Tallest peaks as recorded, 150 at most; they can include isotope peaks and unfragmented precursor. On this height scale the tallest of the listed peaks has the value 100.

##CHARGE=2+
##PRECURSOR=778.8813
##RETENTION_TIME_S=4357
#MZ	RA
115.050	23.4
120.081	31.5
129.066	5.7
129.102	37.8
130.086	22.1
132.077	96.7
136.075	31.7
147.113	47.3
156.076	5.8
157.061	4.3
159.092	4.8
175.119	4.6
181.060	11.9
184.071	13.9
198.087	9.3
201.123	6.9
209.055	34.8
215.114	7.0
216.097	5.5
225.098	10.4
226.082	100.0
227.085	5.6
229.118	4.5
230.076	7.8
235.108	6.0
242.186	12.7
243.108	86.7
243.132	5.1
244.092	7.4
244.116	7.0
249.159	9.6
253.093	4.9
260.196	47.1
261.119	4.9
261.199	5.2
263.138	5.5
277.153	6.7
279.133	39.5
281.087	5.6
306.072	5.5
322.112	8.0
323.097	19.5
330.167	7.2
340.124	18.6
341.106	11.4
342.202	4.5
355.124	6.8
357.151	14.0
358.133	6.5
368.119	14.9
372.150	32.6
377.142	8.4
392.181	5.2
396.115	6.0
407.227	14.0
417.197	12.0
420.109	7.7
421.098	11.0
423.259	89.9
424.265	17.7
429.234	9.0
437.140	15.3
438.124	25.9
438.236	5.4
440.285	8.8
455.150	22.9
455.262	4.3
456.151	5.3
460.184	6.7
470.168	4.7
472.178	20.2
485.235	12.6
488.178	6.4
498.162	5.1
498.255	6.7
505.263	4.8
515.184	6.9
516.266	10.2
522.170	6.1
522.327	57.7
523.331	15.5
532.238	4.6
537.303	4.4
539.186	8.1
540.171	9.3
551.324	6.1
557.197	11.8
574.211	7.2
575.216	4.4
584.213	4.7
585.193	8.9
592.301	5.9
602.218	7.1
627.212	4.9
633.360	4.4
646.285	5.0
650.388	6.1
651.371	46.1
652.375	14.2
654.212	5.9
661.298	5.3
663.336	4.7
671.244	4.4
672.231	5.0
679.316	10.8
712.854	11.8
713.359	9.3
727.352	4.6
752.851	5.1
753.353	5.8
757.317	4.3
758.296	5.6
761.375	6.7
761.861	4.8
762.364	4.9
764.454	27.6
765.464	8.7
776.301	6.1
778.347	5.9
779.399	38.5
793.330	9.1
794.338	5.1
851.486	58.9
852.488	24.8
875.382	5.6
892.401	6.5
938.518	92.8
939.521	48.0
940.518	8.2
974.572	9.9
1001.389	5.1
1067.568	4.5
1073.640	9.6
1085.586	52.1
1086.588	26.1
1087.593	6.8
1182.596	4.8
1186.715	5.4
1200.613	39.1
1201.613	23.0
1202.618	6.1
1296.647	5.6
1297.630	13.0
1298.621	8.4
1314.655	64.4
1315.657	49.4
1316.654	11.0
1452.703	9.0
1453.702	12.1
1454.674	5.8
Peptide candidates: {"NQNDFSSLEVYLK": 0.99}
Formula: C69H105N17O24
Monoisotopic mass: 1555.7518 Da
Backbone bonds with an ion: 11 of 12
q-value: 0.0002
Source protein: Peptidase family M49 (PBR_0117, D8DXT4)
Protein positions: 81-93
Precursor neutral mass: 1555.748 Da
Order not shown by the fragments: N1-Q2
Marked peaks: 120.081 [imm F], 129.102 [y1-H2O], 130.086 [y1-NH3], 136.075 [imm Y], 147.113 [y1], 201.123 [int(SL)], 215.114 [a2], 225.098 [b2-H2O], 226.082 [b2-NH3], 227.085 [b2-NH3+i], 229.118 [int(EV)], 230.076 [int(ND)], 235.108 [int(FS)], 242.186 [y2-H2O], 243.108 [b2], 243.132 [int(LE)], 249.159 [int(YL-CO)], 260.196 [y2], 261.199 [y2+i], 263.138 [int(VY)], 277.153 [int(YL)], 330.167 [int(SLE)], 340.124 [b3-NH3], 342.202 [int(LEV)], 357.151 [b3], 358.133 [int(QND)], 377.142 [int(NDF)], 392.181 [int(EVY)], 417.197 [int(SSLE)], 423.259 [y3], 424.265 [y3+i], 429.234 [int(SLEV)], 455.150 [b4-NH3], 456.151 [b4-NH3+i], 472.178 [b4], 505.263 [int(LEVY)], 522.327 [y4], 523.331 [y4+i], 592.301 [y10-NH3²⁺], 602.218 [b5-NH3], 633.360 [y5-H2O], 651.371 [y5], 652.375 [y5+i], 712.854 [y12-H2O²⁺], 713.359 [y12-H2O²⁺+i], 764.454 [y6], 851.486 [y7], 852.488 [y7+i], 938.518 [y8], 939.521 [y8+i], 940.518 [y8+2i], 1067.568 [y9-H2O], 1085.586 [y9], 1086.588 [y9+i], 1087.593 [y9+2i], 1182.596 [y10-H2O], 1200.613 [y10], 1201.613 [y10+i], 1202.618 [y10+2i], 1296.647 [y11-H2O], 1297.630 [y11-NH3], 1314.655 [y11], 1315.657 [y11+i], 1316.654 [y11+2i]

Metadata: The biological source of the sample is Segatella baroniae B14. Conditions of this sample: strain: B14; material: cells; medium: M2-B. enzyme=trypsin. Setup: Q Exactive HF, HCD.